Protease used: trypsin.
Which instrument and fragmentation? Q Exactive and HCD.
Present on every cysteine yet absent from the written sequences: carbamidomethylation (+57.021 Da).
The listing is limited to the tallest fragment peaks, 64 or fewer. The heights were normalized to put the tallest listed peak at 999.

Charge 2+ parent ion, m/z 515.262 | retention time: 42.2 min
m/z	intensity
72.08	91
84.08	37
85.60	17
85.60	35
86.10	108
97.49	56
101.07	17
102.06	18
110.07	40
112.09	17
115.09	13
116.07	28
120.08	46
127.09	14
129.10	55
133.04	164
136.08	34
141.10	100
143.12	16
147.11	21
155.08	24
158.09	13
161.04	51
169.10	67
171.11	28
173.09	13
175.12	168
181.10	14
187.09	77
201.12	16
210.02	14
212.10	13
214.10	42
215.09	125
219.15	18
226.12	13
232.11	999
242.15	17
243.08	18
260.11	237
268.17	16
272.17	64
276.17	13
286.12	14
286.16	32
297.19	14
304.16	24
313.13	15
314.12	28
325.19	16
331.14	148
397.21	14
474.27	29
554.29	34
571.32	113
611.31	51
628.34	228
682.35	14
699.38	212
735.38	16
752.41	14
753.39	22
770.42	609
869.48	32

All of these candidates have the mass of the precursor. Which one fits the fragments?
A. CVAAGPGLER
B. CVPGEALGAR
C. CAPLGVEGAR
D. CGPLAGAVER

CVAAGPGLER (A). How many b and y ions match? 11 for A, 4 for B, 2 for C and 4 for D.

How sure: 0.99
Annotation: 72.08: immonium V; 86.10: immonium L/I; 102.06: immonium E; 112.09: immonium R-NH3; 127.09: int GP-CO; 133.04: a1; 143.12: int VA-CO; 155.08: int GP; 158.09: y1-NH3; 171.11: int VA; 175.12: y1; 212.10: int GPG; 226.12: int AGP; 232.11: a2; 242.15: int VAA; 260.11: b2; 268.17: int PGL; 286.16: y5++; 304.16: y2; 313.13: b3-H2O; 325.19: int GPGL; 331.14: b3; 397.21: int PGLE; 474.27: y4; 554.29: y5-NH3; 571.32: y5; 611.31: y6-NH3; 628.34: y6; 682.35: y7-NH3; 699.38: y7; 752.41: y8-H2O; 753.39: y8-NH3; 770.42: y8; 869.48: y9